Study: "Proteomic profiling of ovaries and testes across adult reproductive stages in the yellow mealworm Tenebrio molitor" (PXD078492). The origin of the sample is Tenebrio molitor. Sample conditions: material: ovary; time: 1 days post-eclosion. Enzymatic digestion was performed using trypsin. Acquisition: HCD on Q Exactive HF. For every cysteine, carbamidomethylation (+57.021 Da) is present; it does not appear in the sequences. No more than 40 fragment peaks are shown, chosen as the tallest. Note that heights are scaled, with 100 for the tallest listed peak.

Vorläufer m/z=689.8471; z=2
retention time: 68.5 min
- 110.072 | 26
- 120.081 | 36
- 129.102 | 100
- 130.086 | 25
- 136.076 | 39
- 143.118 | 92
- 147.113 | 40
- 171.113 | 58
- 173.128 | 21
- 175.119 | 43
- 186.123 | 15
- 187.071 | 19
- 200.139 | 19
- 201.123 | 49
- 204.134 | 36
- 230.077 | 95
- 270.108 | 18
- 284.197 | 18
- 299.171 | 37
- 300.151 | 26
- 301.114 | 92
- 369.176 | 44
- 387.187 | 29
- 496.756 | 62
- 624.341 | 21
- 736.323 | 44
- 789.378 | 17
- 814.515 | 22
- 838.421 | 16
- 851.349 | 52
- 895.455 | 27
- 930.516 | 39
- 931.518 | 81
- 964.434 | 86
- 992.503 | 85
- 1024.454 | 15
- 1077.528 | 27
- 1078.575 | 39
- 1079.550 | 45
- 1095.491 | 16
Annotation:
129.102 → y1-H2O
130.086 → y1-NH3
136.076 → imm. Y
147.113 → y1
186.123 → y2-H2O
187.071 → b2
204.134 → y2
270.108 → PGD internal
300.151 → b3
369.176 → b4-H2O
387.187 → b4
496.756 → y10(2+)
624.341 → y6
838.421 → y8
895.455 → y9
992.503 → y10
1079.550 → y11
Suggested sequence: ADISPGDVSYAVGK [very high, 99%]
Modified residues: none
Molecular formula: C60H95N15O22
Monoisotopic mass: 1377.6776 Da
Precursor error: +1.5 ppm
Backbone bonds with an ion: 8 of 13
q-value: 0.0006
Protein match: Uncharacterized protein (GEV33_013199, A0A8J6L2V6)
Location: 42-55
Organism: Tenebrio molitor
Precursor neutral mass: 1377.680 Da
Residues whose order the peaks leave open: A1-D2, D7-V8, S9-V12
Another precursor seems to contribute: DNAILDCQCLR, charge 2, m/z 689.32; its peaks: y1 175.119, b2 230.077, b3 301.114, y5 736.323, y6 851.349, y7 964.434